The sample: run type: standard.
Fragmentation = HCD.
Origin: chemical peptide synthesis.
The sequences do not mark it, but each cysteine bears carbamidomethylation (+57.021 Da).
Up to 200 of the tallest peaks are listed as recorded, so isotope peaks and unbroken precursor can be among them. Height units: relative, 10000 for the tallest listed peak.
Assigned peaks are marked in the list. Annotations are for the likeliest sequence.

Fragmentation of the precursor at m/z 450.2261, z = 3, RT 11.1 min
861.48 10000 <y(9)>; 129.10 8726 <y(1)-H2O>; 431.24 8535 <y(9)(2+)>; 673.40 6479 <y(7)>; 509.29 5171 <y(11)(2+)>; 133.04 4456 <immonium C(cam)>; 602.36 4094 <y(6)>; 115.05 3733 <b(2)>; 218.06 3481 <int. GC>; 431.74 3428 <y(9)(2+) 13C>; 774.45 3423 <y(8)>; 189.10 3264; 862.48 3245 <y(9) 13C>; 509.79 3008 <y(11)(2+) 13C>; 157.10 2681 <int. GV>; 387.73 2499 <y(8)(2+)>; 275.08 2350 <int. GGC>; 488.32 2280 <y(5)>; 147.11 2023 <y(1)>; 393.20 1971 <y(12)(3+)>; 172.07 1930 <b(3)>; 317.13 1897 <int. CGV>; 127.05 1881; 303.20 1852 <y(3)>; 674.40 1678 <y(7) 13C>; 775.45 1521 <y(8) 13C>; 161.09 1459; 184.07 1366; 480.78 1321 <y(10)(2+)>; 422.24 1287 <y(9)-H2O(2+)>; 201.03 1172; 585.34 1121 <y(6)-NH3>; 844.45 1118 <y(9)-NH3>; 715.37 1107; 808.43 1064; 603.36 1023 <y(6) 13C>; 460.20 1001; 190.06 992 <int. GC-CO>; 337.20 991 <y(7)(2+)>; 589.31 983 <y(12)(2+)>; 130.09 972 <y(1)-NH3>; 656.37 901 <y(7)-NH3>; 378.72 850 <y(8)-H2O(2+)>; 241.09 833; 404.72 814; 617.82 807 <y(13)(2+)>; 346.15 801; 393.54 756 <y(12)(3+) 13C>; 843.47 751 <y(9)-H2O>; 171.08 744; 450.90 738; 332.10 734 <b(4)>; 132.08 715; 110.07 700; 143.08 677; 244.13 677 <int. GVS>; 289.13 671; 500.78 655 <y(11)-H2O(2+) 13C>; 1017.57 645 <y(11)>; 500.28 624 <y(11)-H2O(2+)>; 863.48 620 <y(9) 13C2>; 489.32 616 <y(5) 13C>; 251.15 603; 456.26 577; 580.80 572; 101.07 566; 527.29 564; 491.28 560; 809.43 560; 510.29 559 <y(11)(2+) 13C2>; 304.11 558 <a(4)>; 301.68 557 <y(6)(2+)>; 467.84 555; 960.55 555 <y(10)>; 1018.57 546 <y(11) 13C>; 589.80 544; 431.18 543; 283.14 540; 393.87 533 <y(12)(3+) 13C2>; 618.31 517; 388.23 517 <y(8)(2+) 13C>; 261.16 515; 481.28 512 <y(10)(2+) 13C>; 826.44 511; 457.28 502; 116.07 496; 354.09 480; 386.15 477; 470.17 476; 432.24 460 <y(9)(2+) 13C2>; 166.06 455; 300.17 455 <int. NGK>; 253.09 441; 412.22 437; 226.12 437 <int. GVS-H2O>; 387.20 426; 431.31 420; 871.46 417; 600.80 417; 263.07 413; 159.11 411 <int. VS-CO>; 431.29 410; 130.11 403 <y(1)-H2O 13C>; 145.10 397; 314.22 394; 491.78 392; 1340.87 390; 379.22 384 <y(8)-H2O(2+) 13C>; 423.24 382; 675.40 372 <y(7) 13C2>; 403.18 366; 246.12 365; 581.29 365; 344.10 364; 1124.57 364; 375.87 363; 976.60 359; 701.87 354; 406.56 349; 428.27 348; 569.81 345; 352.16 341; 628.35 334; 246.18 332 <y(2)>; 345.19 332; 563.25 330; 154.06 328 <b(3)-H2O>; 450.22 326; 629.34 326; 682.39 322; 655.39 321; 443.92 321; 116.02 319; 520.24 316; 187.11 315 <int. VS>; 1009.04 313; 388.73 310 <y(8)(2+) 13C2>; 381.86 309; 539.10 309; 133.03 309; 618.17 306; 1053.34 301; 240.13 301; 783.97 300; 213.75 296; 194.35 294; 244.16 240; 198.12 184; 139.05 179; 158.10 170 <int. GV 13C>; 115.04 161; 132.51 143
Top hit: GGGCGVSTANGKGVK
Probability: 99%
Mass error: -0.0 ppm
Measured neutral mass: 1347.656 Da
Order taken from the database: G11-K12